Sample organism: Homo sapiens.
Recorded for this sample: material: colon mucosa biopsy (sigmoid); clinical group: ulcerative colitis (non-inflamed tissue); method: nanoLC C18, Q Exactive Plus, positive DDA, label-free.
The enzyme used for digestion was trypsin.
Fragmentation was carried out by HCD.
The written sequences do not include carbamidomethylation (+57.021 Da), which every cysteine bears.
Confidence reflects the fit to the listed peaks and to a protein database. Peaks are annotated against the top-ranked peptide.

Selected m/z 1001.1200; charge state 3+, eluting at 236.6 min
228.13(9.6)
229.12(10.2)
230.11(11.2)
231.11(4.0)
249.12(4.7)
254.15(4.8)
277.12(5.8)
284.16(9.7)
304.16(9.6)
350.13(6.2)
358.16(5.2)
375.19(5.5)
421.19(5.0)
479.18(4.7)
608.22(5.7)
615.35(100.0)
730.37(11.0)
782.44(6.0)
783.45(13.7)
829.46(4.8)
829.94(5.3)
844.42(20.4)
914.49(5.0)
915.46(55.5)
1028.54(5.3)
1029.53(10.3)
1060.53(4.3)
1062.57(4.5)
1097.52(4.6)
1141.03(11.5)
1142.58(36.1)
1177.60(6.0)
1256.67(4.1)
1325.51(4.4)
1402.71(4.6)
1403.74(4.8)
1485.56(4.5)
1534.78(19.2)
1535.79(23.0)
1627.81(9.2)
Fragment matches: 304.16 -> y2 | 615.35 -> y5 | 730.37 -> y6 | 844.42 -> y7 | 915.46 -> y8 | 1028.54 -> y9 | 1142.58 -> y10 | 350.13 -> b3 | 479.18 -> b4 | 608.22 -> b5 | 1325.51 -> b12 | 228.13 -> int. LN | 249.12 -> int. FE-CO | 277.12 -> int. FE | 421.19 -> int. CLF | 1029.53 -> y9 isotope
Call: SDFEENGSMDNVCLFLNLANDPTIER at M+1 (prob. 90%)
Elemental formula: C126H194N34O47S2
Intensity explained: 61%
Precursor neutral mass: 3000.338 Da (M+1 peak)
Order not shown by the fragments: S1-F3, N6-V12, C13-L16, P22-I24, E25-R26